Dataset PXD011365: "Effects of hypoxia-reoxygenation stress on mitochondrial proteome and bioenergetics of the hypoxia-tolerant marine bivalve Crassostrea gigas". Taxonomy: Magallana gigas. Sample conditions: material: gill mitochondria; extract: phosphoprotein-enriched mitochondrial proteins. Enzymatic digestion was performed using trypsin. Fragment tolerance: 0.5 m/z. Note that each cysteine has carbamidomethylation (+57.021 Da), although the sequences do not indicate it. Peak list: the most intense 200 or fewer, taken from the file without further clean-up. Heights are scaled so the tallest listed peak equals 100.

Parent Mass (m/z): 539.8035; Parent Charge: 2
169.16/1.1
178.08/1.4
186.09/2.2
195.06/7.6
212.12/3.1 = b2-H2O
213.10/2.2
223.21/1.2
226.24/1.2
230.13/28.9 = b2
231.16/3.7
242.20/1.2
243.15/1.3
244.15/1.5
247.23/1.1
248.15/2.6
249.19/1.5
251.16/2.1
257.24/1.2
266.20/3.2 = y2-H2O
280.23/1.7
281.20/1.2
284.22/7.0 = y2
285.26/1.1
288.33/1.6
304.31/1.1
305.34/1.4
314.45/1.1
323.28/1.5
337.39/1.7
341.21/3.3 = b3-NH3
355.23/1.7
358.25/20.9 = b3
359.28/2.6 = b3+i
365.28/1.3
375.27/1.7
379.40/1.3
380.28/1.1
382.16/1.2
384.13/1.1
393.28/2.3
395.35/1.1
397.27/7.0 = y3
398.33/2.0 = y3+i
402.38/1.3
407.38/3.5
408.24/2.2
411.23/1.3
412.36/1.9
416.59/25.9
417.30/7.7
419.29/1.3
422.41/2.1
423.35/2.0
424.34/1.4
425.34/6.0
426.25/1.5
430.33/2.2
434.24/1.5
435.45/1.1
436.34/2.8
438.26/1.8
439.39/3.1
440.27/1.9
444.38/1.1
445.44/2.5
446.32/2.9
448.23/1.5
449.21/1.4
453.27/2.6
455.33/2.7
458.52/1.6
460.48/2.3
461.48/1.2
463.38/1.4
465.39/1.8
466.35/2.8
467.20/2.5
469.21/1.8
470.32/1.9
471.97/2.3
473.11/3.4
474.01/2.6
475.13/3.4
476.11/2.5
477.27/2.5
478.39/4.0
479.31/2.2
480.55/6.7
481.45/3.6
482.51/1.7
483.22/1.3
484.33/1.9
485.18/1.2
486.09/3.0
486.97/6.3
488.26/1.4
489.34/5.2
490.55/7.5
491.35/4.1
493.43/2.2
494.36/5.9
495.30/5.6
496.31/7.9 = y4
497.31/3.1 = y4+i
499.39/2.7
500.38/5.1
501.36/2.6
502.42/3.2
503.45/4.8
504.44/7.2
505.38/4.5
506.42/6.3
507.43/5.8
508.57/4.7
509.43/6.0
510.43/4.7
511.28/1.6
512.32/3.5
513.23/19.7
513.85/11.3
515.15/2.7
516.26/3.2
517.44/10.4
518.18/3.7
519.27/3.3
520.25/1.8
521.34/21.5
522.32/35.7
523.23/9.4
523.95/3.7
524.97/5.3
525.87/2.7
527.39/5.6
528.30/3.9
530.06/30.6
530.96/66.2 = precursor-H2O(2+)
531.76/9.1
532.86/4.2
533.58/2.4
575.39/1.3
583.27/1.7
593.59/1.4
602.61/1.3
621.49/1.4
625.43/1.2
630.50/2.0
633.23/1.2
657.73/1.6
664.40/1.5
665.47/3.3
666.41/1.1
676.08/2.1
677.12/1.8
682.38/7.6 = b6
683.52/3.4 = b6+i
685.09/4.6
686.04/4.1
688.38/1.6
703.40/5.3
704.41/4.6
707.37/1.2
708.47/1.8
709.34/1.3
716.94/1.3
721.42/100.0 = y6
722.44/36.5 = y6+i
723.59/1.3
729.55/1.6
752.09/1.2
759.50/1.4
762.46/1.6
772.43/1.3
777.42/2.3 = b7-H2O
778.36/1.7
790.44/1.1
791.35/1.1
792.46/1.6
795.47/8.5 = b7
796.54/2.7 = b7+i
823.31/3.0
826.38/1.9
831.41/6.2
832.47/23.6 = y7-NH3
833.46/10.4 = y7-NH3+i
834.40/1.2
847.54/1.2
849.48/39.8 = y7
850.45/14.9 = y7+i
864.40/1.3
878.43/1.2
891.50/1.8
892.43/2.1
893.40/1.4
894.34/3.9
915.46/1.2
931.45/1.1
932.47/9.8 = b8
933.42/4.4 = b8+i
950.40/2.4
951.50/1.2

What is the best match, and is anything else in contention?
TQQPQVIHK
Estimated probability: 99%

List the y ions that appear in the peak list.
y2, y3, y4, y6 and y7.